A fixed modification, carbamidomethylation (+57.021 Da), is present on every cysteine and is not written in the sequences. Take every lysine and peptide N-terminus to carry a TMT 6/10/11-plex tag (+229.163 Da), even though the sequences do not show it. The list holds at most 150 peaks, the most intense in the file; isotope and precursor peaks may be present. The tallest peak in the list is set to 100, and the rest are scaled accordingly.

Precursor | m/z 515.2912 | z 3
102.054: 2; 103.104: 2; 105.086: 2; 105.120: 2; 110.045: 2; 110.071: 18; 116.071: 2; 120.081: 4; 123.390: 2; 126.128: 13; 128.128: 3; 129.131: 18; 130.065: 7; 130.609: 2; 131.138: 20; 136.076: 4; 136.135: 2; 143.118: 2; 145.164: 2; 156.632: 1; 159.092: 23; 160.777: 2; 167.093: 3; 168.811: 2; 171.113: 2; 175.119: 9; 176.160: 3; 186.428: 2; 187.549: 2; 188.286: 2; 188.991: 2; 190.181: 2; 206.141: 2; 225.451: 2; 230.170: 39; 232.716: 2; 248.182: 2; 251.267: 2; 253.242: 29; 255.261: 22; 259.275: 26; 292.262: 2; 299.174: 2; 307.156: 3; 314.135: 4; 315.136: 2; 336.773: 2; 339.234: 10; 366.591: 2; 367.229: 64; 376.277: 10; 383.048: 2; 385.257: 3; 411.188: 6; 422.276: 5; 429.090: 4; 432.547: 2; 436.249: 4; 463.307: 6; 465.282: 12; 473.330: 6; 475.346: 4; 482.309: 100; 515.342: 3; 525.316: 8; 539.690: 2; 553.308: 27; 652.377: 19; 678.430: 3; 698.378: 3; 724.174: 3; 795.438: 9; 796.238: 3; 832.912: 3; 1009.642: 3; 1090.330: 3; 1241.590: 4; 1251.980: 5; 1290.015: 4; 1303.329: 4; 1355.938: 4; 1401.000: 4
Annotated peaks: 175.119 = y1, 385.257 = y3, 482.309 = y4, 299.174 = y5^2, 698.378 = y6, 795.438 = y7, 367.229 = b1, 553.308 = b2, 652.377 = b3, 465.282 = y4-17, 339.234 = a1, 525.316 = a2, 314.135 = int. PTD, 411.188 = int. PPTD, 110.071 = H immonium, 159.092 = W immonium, 230.170 = cleaved tag, 126.128 = reporter ion, 128.128 = reporter ion, 129.131 = reporter ion, 131.138 = reporter ion, 315.136 = int. PTD iso1
Peptide call: HWVPPTDPPLR
Estimated probability: 99%
Monoisotopic mass: 1542.8510 Da
Share of listed intensity explained: 62%
Cleavages seen: 9 of 10
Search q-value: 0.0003
Source protein: Uncharacterized protein (MGAL_10B047110, A0A8B6GI71)
Protein's organism: Mytilus galloprovincialis
Precursor neutral mass: 1542.852 Da
Order not fixed by the main ion series: P9-L10

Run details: The sample originates from Mytilus galloprovincialis. Sample details: run type: fraction series; material: gills; mixed conditions: control, solvent control (acetone) and TDCPP 10 µg/L at 7 and 28 days; extract: high pH reversed-phase peptide fraction; fraction: fraction 6. The protein sample was treated with trypsin for digestion. Data were collected on LTQ Orbitrap Elite.